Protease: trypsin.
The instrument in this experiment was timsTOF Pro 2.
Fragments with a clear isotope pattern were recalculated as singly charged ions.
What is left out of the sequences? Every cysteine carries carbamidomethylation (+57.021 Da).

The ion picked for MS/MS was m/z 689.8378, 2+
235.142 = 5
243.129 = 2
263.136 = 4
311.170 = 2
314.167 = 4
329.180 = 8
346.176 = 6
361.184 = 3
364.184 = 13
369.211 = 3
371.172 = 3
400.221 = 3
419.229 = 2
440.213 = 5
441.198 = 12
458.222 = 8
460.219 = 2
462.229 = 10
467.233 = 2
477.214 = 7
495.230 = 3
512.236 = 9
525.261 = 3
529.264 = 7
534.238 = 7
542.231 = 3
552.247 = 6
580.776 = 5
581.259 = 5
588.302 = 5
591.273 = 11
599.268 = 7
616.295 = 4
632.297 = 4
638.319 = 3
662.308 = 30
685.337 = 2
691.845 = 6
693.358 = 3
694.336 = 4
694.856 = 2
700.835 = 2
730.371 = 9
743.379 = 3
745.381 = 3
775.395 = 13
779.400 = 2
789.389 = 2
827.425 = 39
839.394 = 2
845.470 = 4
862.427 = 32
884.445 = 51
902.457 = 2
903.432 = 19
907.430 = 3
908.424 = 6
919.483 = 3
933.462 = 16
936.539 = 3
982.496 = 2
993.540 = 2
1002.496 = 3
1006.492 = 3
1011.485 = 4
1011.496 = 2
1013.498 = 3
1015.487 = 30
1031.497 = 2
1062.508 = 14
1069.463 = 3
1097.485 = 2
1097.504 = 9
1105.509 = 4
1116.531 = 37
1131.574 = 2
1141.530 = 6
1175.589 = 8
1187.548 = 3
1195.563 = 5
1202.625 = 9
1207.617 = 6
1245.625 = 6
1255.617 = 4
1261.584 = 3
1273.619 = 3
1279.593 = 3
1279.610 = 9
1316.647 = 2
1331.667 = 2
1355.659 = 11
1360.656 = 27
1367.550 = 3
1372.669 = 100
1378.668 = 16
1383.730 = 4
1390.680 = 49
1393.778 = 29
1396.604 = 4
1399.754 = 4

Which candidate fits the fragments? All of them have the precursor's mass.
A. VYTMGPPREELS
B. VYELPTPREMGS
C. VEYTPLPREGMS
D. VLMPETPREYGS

Answer A: VYTMGPPREELS.

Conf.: 0.99
Fragment annotation: y4 (477.214), y6 (730.371), y7 (827.425), y8 (884.445), y9 (1015.487), y10 (1116.531), y11 (1279.593), b2 (263.136), b3 (364.184), b4 (495.230), b5 (552.247), b8 (902.457), b9 (1031.497), b10^2 (580.776), b11 (1273.619), y5-17 (616.295), y11-18 (1261.584), b3-18 (346.176), b5-18 (534.238), b11-18 (1255.617), a2 (235.142), a4 (467.233), a11 (1245.625), p (1378.668)